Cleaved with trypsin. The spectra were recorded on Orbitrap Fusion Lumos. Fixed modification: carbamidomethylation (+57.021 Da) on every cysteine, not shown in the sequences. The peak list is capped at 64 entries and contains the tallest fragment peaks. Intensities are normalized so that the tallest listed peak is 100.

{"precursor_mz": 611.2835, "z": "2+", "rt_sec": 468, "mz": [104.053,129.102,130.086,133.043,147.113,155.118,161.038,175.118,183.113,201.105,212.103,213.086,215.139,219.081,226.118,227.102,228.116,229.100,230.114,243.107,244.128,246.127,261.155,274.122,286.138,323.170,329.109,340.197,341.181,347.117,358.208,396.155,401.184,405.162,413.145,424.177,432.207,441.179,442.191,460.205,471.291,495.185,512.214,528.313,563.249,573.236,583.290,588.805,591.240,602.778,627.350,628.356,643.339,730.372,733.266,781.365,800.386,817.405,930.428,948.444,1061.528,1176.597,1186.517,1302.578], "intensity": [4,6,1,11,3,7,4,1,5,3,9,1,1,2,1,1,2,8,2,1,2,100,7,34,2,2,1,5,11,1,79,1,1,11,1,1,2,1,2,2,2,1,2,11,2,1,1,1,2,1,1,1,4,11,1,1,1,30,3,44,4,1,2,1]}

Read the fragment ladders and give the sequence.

At charge 2+, a precursor m/z of 611.2835 gives a neutral mass of 1220.552 Da.

Start at 19.018 (water plus a proton) and follow the y series from the C-terminus:
y1 147.113: +128.095 = K
y2 261.155: +114.042 = N
y3 358.208: +97.053 = P
y4 471.291: +113.083 = L/I
y5 528.313: +57.022 = G
y6 643.339: +115.026 = D
y7 730.372: +87.033 = S
y8 817.405: +87.033 = S
y9 948.444: +131.039 = M
y10 1061.528: +113.084 = L/I
Delta mass, final y ion to intact peptide (MH+): 160.03 = C(+57.02)

b series, N-terminal residue first, counted from a proton (1.007):
b2 274.122: +273.115 = a gap that may be C(+57.02) + L/I, or S + W (this step gives no order)
b3 405.162: +131.040 = M

Peptide match CLMSSDGLPNK; calc. mass 1220.553 Da. Caveat: nothing in these steps tells L from I.

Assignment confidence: 0.99
Annotated peaks:
mz,ion
147.113,y1
261.155,y2
358.208,y3
471.291,y4
528.313,y5
643.339,y6
730.372,y7
817.405,y8
948.444,y9
1061.528,y10
274.122,b2
405.162,b3
129.102,y1-18
130.086,y1-17
244.128,y2-17
340.197,y3-18
341.181,y3-17
930.428,y9-18
733.266,b7-18
133.043,a1
246.127,a2
212.103,internal-PN
219.081,internal-MS
286.138,internal-DGL
347.117,internal-SSDG
104.053,immonium M